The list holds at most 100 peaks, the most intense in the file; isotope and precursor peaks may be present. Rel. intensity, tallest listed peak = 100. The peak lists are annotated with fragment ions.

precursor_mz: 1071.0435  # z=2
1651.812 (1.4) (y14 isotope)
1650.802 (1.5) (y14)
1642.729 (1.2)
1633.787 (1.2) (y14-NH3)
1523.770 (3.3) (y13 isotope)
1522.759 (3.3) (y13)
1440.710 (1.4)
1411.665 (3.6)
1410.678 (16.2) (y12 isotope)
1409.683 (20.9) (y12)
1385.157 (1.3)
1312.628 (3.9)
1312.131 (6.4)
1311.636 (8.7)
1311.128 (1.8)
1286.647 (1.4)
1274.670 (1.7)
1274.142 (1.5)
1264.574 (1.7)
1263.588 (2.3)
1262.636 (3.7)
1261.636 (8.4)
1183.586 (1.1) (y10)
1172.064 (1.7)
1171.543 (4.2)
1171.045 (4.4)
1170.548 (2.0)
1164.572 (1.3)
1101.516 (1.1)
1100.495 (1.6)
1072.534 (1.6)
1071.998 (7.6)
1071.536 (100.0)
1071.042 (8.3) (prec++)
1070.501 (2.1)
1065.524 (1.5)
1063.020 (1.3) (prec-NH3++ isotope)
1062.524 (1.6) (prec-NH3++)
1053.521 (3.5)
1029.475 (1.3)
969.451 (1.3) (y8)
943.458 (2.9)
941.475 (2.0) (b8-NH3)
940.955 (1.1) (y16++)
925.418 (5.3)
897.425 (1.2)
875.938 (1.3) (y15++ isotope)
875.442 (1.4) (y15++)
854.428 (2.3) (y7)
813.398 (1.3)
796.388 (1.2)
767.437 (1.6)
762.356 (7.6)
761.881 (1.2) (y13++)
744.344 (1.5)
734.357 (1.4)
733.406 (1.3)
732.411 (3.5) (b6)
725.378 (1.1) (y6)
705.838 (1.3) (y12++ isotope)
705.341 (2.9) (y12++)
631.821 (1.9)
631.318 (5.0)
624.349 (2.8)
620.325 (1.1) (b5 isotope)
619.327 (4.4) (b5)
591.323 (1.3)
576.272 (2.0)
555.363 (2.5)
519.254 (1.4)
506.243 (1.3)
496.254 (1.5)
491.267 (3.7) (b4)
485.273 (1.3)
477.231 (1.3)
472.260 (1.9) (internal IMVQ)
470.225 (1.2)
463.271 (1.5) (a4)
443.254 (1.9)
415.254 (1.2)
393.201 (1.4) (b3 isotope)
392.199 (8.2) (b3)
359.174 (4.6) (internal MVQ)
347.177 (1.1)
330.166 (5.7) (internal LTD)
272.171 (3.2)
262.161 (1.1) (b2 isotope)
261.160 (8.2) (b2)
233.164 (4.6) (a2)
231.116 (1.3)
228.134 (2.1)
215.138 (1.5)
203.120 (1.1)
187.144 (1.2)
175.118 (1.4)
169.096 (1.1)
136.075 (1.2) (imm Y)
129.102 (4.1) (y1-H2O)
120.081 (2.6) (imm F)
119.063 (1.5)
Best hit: FIMVQLPELTDEKSEAYK
Match confidence: almost certain
Calculated mass: 2140.0762 Da | Precursor error: -1.8 ppm | Taxon: Akkermansia muciniphila | Residues the ladder does not order: F1-I2, P7-E8, L9-T10, K13-K18

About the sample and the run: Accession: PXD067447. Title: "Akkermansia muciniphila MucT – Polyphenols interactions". Organism of origin: Akkermansia muciniphila ATCC BAA-835. Sample conditions: strain: MucT (ATCC BAA-835); material: cells; medium: basal medium; treatment: vehicle control; time: 21 h. Proteins were proteolysed with trypsin. The peptide ions were fragmented by HCD; the mass spectrometer was Orbitrap Exploris 480.